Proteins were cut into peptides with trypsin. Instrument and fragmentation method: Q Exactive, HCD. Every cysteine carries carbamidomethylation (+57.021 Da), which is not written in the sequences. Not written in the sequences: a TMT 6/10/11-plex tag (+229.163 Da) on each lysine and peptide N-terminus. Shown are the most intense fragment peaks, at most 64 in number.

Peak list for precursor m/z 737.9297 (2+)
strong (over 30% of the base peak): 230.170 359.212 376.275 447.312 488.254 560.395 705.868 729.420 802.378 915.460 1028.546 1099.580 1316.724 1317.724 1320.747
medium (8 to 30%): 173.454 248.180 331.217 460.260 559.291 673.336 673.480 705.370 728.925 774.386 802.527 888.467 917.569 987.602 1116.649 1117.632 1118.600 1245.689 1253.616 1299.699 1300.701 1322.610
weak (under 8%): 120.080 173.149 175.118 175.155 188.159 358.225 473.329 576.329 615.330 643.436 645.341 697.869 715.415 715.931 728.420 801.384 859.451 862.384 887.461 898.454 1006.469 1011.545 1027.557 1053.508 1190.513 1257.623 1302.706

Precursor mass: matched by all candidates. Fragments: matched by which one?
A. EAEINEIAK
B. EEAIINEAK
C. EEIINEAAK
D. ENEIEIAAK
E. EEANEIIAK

Option E. Match counts for b and y ions: 9 for A, 9 for B, 8 for C, 6 for D and 15 for E.

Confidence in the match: high
Fragment ions:
230.17: whole tag
331.22: a1
359.21: b1
376.28: y1
447.31: y2
460.26: a2
488.25: b2
559.29: b3
560.40: y3
645.34: a4
673.34: b4
673.48: y4
728.93: prec-H2O^2
729.42: prec-NH3^2
774.39: a5
802.38: b5
802.53: y5
887.46: a6
915.46: b6
987.60: y7
1028.55: b7
1099.58: b8
1116.65: y8